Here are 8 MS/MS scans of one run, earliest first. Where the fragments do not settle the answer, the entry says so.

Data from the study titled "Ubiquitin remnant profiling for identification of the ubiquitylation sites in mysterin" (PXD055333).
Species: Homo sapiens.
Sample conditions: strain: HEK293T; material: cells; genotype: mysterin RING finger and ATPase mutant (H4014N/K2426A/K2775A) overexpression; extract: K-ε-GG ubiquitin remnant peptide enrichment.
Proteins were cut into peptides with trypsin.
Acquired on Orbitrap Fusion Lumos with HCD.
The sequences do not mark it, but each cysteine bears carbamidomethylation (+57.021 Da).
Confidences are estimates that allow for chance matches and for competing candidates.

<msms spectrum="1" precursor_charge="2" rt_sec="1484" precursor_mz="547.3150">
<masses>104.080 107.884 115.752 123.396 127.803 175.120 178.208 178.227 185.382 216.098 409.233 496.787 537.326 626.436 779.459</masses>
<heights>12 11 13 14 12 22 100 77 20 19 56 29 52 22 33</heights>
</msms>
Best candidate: TGGVK[GG]KPHR
Conf.: high, 95%
Explained intensity: 43%; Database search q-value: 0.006
Interpreted peaks:
y1	175.120
y3	409.233
y4	537.326
y5	779.459
y8²⁺	496.787
b3	216.098

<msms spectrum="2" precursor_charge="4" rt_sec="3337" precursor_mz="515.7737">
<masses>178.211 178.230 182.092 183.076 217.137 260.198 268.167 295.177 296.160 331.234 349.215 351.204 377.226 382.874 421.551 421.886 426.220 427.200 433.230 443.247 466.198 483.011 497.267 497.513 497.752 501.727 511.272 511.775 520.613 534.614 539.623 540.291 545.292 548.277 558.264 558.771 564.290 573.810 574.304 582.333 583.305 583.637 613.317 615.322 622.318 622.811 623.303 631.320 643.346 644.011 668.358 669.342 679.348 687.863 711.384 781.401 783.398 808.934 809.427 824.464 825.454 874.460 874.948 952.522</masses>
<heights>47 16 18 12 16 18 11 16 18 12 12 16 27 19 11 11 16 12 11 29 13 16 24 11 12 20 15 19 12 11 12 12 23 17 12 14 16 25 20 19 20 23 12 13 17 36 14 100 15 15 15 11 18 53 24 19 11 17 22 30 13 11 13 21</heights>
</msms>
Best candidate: QAIMK[GG]LN[Deamidated]GHQLENHALK
Conf.: high, 90%
Explained intensity: 52%; Protein match: Insulin-like growth factor 2 mRNA-binding protein 1 (IGF2BP1, Q9NZI8)
Interpreted peaks:
y2	260.198
y3	331.234
y5	582.333
y6	711.384
y7	824.464
y8	952.522
y9²⁺	545.292
y10²⁺	573.810
y10³⁺	382.874
y11²⁺	631.320
y12²⁺	687.863
y13²⁺	808.934
y13³⁺	539.623
y14²⁺	874.460
y14³⁺	583.305
y11-H2O²⁺	622.318
y11-NH3²⁺	622.811
y12-NH3²⁺	679.348
b2-H2O	182.092
b2-NH3	183.076
b3-H2O	295.177
b3-NH3	296.160
b4-H2O	426.220
b4-NH3	427.200
b5-H2O	668.358
b5-NH3	669.342
parent-H2O⁴⁺	511.272
y14³⁺ M+1	583.637

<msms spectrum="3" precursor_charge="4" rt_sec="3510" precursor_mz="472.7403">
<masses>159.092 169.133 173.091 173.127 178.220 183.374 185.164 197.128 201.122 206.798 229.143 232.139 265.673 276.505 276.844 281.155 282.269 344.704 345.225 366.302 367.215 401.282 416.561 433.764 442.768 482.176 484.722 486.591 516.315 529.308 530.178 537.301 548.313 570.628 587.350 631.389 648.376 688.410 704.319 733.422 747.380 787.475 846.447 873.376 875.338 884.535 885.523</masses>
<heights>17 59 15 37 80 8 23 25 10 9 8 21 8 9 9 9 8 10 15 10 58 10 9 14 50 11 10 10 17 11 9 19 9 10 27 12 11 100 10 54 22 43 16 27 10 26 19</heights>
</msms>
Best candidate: AEDK[GG]EWMPVTK[GG]LGR
Conf.: very low, 35%
Interpreted peaks:
y2	232.139
y3	345.225
y5	688.410
y5²⁺	344.704
y6	787.475
y7	884.535
y7²⁺	442.768
b6	873.376
y7-H2O²⁺	433.764
a2	173.091
immonium W	159.092

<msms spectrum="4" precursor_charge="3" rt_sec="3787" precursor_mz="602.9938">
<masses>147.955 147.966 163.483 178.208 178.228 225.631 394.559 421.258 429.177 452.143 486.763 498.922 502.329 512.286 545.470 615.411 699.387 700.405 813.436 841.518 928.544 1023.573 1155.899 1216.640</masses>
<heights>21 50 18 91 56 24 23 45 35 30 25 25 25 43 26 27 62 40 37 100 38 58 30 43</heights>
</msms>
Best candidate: EAYTLQATSPEIK[GG]LK as its M+1 isotope
Conf.: low, 60%
Alternative assignments: EAYTLQATSPEIKLK[GG] as its M+1 isotope (very low, 30%)
The peaks do not settle the modification site.
Protein match: Rho guanine nucleotide exchange factor 40 (ARHGEF40, Q8TER5)
Interpreted peaks, assuming the first:
y3	502.329
y4	615.411
y6	841.518
y6²⁺	421.258
y7	928.544

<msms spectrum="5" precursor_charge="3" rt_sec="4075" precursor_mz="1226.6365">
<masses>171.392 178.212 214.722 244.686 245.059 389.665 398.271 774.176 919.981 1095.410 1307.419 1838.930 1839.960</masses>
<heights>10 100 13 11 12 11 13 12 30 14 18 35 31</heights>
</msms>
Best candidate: YILDFIAALVSAFDIGEEK[GG]TRVGVVQYSSDTR as its M+1 isotope
Conf.: low, 60%
Alternative assignments: LVESAIQSMEEPQMALYLQQAKELINKVGAMSK (very low, 15%)
More than one sequence is compatible with the scan.
Interpreted peaks, assuming the first:
y15²⁺	919.981
b17	1838.930

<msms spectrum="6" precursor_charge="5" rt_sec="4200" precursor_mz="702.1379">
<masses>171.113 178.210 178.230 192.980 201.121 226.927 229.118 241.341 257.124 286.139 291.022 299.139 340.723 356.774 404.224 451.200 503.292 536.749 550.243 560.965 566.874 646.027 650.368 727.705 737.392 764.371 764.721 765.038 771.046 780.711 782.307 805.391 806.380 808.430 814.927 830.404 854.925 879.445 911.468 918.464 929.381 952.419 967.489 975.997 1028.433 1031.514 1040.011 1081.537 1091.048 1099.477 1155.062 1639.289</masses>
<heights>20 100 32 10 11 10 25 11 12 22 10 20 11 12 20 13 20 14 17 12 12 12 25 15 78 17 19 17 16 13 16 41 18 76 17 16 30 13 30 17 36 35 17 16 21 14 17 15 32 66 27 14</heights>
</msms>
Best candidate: GIDSEGHAANFVETEQIVHYN[Deamidated]GSK[GG]ASFVQTR
Conf.: high, 90%
Explained intensity: 50%; Protein match: Phosphatidylinositol-3-phosphatase SAC1 (SACM1L, Q9NTJ5)
Interpreted peaks:
y3	404.224
y4	503.292
y5	650.368
y6	737.392
y7	808.430
y13²⁺	805.391
y14²⁺	854.925
y15²⁺	911.468
y17²⁺	1040.011
y19²⁺	1155.062
b2	171.113
b3	286.139
b10	952.419
b11	1099.477
b11²⁺	550.243
y17-NH3²⁺	1031.514
y18-H2O²⁺	1081.537
ID-CO internal	201.121
ID internal	229.118
AAN internal	257.124

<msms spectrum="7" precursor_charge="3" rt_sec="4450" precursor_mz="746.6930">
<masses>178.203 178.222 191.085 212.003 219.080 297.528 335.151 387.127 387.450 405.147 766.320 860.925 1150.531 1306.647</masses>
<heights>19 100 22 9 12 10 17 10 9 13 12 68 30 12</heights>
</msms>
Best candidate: SMADIPLGFGVAAK[GG]STQDCR
Conf.: high, 90%
Explained intensity: 51%; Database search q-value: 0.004; Protein match: 60S ribosome subunit biogenesis protein NIP7 homolog (NIP7, Q9Y221)
Interpreted peaks:
y2	335.151
y6	766.320
y9	1150.531
y15²⁺	860.925
b2	219.080
b4	405.147
a2	191.085

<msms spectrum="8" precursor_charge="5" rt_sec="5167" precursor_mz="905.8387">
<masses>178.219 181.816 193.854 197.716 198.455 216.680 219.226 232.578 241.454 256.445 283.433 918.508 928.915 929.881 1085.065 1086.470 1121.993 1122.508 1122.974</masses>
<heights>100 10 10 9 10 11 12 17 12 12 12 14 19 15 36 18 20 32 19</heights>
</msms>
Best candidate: GSDPSTHQRPPSEM[Oxidation]ADFLSDAIPGLK[GG]INQQEEPGFEVITR as its M+1 isotope
Conf.: low, 50%
Alternative assignments: GSDPSTHQRPPSEM[Oxidation]ADFLSDAIPGLK[GG]IN[Deamidated]QQEEPGFEVITR (very low, 5%)
The extra dalton could be deamidation or an isotope peak.
Interpreted peaks, assuming the first:
y8	918.508
y18²⁺	1085.065
b20²⁺	1086.470
b21²⁺	1121.993